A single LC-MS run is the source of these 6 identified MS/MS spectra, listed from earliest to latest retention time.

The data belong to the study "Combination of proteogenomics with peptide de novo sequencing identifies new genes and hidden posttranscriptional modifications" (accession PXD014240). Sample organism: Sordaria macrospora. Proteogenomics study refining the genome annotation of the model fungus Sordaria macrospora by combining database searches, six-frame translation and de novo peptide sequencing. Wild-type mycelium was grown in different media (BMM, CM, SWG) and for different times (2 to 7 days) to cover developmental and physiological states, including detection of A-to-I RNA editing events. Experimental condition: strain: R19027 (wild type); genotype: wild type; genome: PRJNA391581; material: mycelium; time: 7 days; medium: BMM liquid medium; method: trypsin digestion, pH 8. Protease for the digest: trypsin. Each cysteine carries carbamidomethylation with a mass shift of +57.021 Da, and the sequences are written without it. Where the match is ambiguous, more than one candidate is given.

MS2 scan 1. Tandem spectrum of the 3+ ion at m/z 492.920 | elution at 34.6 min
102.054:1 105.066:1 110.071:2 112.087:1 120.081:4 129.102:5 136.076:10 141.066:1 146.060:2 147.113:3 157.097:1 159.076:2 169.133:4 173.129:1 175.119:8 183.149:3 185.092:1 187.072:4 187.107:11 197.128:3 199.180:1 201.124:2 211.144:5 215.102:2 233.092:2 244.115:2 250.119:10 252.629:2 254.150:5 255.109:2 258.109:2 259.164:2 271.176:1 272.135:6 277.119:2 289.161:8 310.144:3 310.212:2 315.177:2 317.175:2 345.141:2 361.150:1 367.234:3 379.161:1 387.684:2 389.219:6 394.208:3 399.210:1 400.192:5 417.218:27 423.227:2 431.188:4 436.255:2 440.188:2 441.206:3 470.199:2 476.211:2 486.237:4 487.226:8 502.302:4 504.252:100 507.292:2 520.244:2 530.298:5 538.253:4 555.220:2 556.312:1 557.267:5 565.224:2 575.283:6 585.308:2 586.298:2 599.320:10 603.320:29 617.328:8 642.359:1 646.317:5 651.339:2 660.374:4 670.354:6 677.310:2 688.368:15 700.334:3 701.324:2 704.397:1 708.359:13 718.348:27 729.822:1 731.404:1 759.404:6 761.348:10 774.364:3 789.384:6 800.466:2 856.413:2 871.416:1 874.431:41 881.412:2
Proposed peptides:
#1 IPVGYSAADVSQNR - 0.99
Fragment matches: 175.119 y1, 289.161 y2, 417.218 y3, 504.252 y4, 252.629 y4 2+, 603.320 y5, 718.348 y6, 789.384 y7, 211.144 b2, 310.212 b3, 367.234 b4, 530.298 b5, 617.328 b6, 688.368 b7, 759.404 b8, 874.431 b9, 272.135 y2-NH3, 399.210 y3-H2O, 400.192 y3-NH3, 486.237 y4-H2O, 487.226 y4-NH3, 244.115 y4-NH3 2+, 585.308 y5-H2O, 586.298 y5-NH3, 700.334 y6-H2O, 701.324 y6-NH3, 599.320 b6-H2O, 670.354 b7-H2O, 856.413 b9-H2O, 183.149 a2, 502.302 a5, 660.374 a7, 731.404 a8, 129.102 internal VG-CO, 141.066 internal SA-H2O, 157.097 internal VG, 159.076 internal SA, 169.133 internal PV-CO, 187.072 internal AD, 187.107 internal VS, 197.128 internal PV, 215.102 internal DV, 254.150 internal PVG, 258.109 internal AAD, 345.141 internal SAAD, 379.161 internal GYSA, 575.283 internal PVGYSA, 112.087 imm(R-NH3), 136.076 imm(Y)

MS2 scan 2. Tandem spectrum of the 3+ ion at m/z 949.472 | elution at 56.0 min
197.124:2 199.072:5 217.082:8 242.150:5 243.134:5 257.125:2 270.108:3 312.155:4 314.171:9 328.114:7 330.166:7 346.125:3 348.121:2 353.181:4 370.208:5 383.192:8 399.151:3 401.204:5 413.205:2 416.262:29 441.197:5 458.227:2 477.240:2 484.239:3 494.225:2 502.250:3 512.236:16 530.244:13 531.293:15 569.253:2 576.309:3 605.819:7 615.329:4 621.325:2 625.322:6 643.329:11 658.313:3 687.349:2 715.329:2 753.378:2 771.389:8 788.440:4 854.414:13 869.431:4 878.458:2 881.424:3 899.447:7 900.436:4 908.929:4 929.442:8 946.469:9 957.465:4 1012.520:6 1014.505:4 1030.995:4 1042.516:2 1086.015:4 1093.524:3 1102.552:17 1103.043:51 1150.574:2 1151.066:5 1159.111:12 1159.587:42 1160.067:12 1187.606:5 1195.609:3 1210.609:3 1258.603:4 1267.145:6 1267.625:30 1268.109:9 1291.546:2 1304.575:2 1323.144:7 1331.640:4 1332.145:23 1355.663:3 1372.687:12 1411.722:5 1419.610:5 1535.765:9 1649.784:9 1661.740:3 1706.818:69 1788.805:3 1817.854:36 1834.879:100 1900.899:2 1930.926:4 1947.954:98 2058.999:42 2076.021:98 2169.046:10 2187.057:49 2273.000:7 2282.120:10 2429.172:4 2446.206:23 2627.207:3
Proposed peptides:
#1 ALESELQQIQGNYGQQIGSRDDQIR - 0.99
Fragment matches: 416.262 y3, 531.293 y4, 946.469 y8, 1187.606 y10, 1372.687 y12, 1535.765 y13, 1649.784 y14, 1706.818 y15, 1834.879 y16, 1947.954 y17, 2076.021 y18, 1102.552 y19 2+, 2446.206 y21, 1331.640 y23 2+, 314.171 b3, 401.204 b4, 530.244 b5, 643.329 b6, 771.389 b7, 899.447 b8, 1012.520 b9, 929.442 y8-NH3, 1042.516 y9-NH3, 1355.663 y12-NH3, 1817.854 y16-NH3, 908.929 y16-H2O 2+, 1930.926 y17-NH3, 2058.999 y18-NH3, 2187.057 y19-NH3, 1093.524 y19-H2O 2+, 1150.574 y20-NH3 2+, 2429.172 y21-NH3, 1258.603 y22-NH3 2+, 1323.144 y23-NH3 2+, 383.192 b4-H2O, 512.236 b5-H2O, 625.322 b6-H2O, 753.378 b7-H2O, 881.424 b8-H2O, 502.250 a5, 199.072 internal ES-H2O, 217.082 internal ES, 242.150 internal LQ, 243.134 internal LE, 257.125 internal QQ, 312.155 internal LES-H2O, 328.114 internal ESE-H2O, 330.166 internal LES, 346.125 internal ESE, 370.208 internal LQQ, 458.227 internal SELQ

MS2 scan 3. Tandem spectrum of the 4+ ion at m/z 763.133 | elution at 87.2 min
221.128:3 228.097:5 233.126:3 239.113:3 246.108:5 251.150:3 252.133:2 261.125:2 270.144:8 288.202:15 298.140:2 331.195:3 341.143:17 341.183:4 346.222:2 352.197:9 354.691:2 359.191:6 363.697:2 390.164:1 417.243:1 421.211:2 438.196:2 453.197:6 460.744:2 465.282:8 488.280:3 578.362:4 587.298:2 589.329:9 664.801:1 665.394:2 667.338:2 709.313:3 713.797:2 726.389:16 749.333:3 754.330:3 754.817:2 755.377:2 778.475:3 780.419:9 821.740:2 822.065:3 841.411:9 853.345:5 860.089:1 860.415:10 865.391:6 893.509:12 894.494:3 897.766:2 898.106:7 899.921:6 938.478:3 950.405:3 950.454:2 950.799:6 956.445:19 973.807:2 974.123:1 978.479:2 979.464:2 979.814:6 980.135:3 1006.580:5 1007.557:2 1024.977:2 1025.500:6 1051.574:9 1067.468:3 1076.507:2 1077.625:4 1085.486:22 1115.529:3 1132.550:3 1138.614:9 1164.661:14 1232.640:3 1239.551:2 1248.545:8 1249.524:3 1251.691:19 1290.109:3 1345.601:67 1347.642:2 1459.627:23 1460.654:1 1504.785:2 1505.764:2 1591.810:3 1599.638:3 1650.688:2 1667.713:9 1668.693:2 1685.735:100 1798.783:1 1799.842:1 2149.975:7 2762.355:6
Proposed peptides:
#1 ISSAIDSLITHLIPENPYEDDHTAELR - 0.99
Fragment matches: 288.202 y2, 417.243 y3, 488.280 y4, 589.329 y5, 726.389 y6, 363.697 y6 2+, 841.411 y7, 421.211 y7 2+, 956.445 y8, 1085.486 y9, 1248.545 y10, 1345.601 y11, 1459.627 y12, 1685.735 y14, 899.921 y15 2+, 1024.977 y17 2+, 2149.975 y18, 821.740 y21 3+, 860.089 y22 3+, 897.766 y23 3+, 950.454 y25 3+, 979.464 y26 3+, 359.191 b4, 587.298 b6, 1138.614 b11, 1251.691 b12, 2762.355 b25, 354.691 y6-H2O 2+, 1067.468 y9-H2O, 664.801 y11-NH3 2+, 1667.713 y14-H2O, 1668.693 y14-NH3, 270.144 b3-H2O, 341.183 b4-H2O, 331.195 a4, 228.097 internal SSA-H2O, 233.126 internal PY-CO, 239.113 internal TH, 246.108 internal SSA, 251.150 internal HL, 261.125 internal PY, 341.143 internal PEN, 352.197 internal ITH, 390.164 internal PYE, 438.196 internal PENP, 465.282 internal LITH

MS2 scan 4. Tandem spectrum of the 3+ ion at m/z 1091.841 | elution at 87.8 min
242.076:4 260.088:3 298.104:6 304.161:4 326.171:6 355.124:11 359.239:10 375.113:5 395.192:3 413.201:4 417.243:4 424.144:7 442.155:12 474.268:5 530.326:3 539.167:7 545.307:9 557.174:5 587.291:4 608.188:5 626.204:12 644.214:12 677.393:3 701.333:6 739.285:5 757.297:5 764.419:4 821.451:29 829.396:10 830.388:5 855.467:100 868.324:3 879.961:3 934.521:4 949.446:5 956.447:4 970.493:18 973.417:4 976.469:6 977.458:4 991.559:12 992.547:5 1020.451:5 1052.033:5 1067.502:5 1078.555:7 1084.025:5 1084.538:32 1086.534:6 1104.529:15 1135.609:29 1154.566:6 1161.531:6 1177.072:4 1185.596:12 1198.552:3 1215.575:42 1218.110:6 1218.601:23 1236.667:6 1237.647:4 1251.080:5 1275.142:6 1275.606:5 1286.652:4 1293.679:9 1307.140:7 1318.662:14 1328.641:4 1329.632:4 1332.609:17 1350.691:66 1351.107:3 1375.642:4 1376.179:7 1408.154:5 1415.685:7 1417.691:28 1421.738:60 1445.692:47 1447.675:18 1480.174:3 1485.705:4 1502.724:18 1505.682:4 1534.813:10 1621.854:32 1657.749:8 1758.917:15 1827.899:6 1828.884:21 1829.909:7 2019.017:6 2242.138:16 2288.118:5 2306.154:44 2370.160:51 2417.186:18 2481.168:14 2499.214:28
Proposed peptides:
#1 EADGSDSLEGFM(ox)M(ox)LHSIAGGTGSGLGSFLLER - 0.99
Fragment matches: 304.161 y2, 417.243 y3, 530.326 y4, 677.393 y5, 764.419 y6, 821.451 y7, 934.521 y8, 991.559 y9, 1135.609 y11, 1236.667 y12, 1293.679 y13, 1350.691 y14, 1421.738 y15, 1534.813 y16, 1621.854 y17, 1758.917 y18, 879.961 y18 2+, 2019.017 y20, 2370.160 y23, 1185.596 y23 2+, 2499.214 y24, 1485.705 b30 2+, 2306.154 y23-CH4SO, 1177.072 y23-NH3 2+, 2481.168 y24-H2O, 298.104 b3-H2O, 355.124 b4-H2O, 442.155 b5-H2O, 557.174 b6-H2O, 644.214 b7-H2O, 757.297 b8-H2O, 242.076 internal DGS-H2O, 260.088 internal DGS, 375.113 internal DGSD
Probably co-isolated: LRDMANQFQGGGGLPDISSLMNDPNVADLAR (3+, m/z 1091.53): 359.239 y3, 474.268 y4, 545.307 y5, 829.396 b7, 855.467 y8, 970.493 y9, 976.469 b8, 1084.538 y10, 1104.529 b9, 1215.575 y11, 1332.609 b13, 1415.685 y13, 1445.692 b14, 1502.724 y14, 1827.899 y17

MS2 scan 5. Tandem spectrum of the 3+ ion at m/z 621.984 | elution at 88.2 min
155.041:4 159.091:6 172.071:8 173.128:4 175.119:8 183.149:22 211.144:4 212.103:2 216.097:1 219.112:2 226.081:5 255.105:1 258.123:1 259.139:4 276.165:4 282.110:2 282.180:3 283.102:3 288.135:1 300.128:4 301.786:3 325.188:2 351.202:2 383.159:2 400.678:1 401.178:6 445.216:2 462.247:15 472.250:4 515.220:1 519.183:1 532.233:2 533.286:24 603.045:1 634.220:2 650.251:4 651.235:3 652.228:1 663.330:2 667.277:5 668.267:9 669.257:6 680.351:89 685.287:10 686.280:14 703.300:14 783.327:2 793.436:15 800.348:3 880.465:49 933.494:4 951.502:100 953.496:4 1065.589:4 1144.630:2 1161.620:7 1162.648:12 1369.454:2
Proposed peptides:
#1 GNQTSTNPIASIFAWTR - 0.99
Fragment matches: 175.119 y1, 276.165 y2, 462.247 y3, 533.286 y4, 680.351 y5, 793.436 y6, 880.465 y7, 951.502 y8, 172.071 b2, 300.128 b3, 401.178 b4, 703.300 b7, 800.348 b8, 259.139 y2-NH3, 445.216 y3-NH3, 663.330 y5-NH3, 933.494 y8-H2O, 1144.630 y10-NH3, 283.102 b3-NH3, 685.287 b7-H2O, 686.280 b7-NH3, 783.327 b8-NH3, 183.149 internal PI-CO, 211.144 internal PI, 212.103 internal NP, 216.097 internal TN, 219.112 internal FA, 258.123 internal AW, 282.180 internal PIA, 288.135 internal WT, 325.188 internal NPI, 159.091 imm(W)

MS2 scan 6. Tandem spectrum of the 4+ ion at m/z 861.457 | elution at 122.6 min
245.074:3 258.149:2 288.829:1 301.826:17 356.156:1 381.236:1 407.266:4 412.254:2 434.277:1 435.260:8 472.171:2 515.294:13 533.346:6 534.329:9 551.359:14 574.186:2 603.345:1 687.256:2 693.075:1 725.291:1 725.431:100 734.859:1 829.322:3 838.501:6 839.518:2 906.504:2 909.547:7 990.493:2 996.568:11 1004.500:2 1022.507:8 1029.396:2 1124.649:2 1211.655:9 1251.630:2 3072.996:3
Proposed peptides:
#1 QPIIVPSDGDIDEAEQLANLLSGASALPLPATAR - 0.90
Fragment matches: 515.294 y5, 258.149 y5 2+, 725.431 y7, 838.501 y8, 909.547 y9, 996.568 y10, 1124.649 y12, 1211.655 y13, 551.359 b5, 1022.507 b10, 434.277 b4-H2O, 435.260 b4-NH3, 533.346 b5-H2O, 534.329 b5-NH3, 1004.500 b10-H2O, 245.074 internal DE, 412.254 internal LANL